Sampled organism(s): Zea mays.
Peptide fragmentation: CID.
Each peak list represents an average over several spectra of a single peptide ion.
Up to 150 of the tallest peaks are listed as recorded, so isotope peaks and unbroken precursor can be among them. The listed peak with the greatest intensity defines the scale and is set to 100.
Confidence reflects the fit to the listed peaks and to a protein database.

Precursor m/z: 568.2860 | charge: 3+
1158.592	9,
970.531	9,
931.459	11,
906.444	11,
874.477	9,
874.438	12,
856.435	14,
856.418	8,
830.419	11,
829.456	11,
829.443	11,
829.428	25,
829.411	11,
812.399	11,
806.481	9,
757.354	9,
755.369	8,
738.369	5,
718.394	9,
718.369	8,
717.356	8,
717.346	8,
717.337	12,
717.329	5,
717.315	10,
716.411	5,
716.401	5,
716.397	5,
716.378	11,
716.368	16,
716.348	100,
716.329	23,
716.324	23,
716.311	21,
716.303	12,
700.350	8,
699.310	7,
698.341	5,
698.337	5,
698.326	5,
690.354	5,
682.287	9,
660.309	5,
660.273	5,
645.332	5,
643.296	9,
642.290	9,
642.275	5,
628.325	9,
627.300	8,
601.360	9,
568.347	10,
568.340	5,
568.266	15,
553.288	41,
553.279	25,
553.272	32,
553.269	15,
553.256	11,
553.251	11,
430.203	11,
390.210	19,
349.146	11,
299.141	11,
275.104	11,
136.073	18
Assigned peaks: 553.272 y4; 829.428 y6; 716.329 y5; 390.210 y3; 136.073 imm. Y; 874.438 b8; 430.203 b4-H2O; 275.104 b2-NH3; 349.146 b3; 812.399 y6-NH3; 830.419 y6 isotope; 628.325 y10++; 642.290 b6-H2O; 643.296 b6-NH3; 970.531 b9-NH3; 1158.592 y9; 755.369 b7-H2O; 856.418 b8-H2O; 699.310 y5-NH3; 660.309 b6; 698.326 y5-H2O
Peptide call: QYGVPDLTLYYSQR
Posterior probability: 99%
Runners-up: none in contention
Elemental formula: C78H115N19O24 | Calculated monoisotopic mass: 1701.8362 Da | Share of listed intensity explained: 32%